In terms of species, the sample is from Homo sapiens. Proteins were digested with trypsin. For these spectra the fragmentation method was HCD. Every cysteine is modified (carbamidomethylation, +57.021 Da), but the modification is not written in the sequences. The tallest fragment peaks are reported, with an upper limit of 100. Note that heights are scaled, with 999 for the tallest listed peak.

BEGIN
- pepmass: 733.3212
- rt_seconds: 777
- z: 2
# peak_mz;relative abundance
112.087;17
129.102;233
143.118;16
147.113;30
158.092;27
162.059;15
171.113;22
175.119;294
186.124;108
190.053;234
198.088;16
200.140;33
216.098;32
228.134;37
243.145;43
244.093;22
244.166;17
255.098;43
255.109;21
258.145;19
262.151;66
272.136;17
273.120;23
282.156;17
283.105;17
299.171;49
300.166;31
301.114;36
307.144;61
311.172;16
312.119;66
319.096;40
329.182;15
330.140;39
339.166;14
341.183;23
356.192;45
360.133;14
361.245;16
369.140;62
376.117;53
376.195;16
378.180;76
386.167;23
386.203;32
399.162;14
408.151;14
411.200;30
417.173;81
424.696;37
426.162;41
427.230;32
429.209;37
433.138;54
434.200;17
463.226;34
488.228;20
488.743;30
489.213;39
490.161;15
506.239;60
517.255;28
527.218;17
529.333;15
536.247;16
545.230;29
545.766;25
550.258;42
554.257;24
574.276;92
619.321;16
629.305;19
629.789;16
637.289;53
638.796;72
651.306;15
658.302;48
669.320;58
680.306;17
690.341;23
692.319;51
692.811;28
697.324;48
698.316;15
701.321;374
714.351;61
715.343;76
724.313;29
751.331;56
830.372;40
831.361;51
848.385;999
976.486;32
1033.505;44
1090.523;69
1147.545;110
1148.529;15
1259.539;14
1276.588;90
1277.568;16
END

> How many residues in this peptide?
Number of residues: 14.

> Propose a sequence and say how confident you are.
[+42.0106]-M[+15.9949]EGGGKPNSSSNSR
Conf.: 0.99

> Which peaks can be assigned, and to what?
175.119  y1 +R
262.151  y2 +S
376.195  y3 +N
463.226  y4 +S
550.258  y5 +S
637.289  y6 +S
751.331  y7 +N
848.385  y8 +P
424.696  y8(2+)
976.486  y9 +K
488.743  y9(2+)
1033.505  y10 +G
517.255  y10(2+)
1090.523  y11 +G
545.766  y11(2+)
1147.545  y12 +G
574.276  y12(2+)
1276.588  y13 +E
638.796  y13(2+)
190.053  b1 +[+42.0106]-M[+15.9949]
319.096  b2 +E
376.117  b3 +G
433.138  b4 +G
490.161  b5 +G
158.092  y1-NH3
830.372  y8-H2O
831.361  y8-NH3
629.789  y13-H2O(2+)
255.098  b2-CH4SO
312.119  b3-CH4SO
369.140  b4-CH4SO
426.162  b5-CH4SO
554.257  b6-CH4SO
651.306  b7-CH4SO
162.059  a1
701.321  parent-CH4SO(2+)
724.313  parent-H2O(2+)
186.124  internal-GK
243.145  internal-GGK
244.093  internal-EGG
300.166  internal-GGGK
301.114  internal-EGGG
386.167  internal-PNSS
427.230  internal-KPNS
112.087  R-NH3 immonium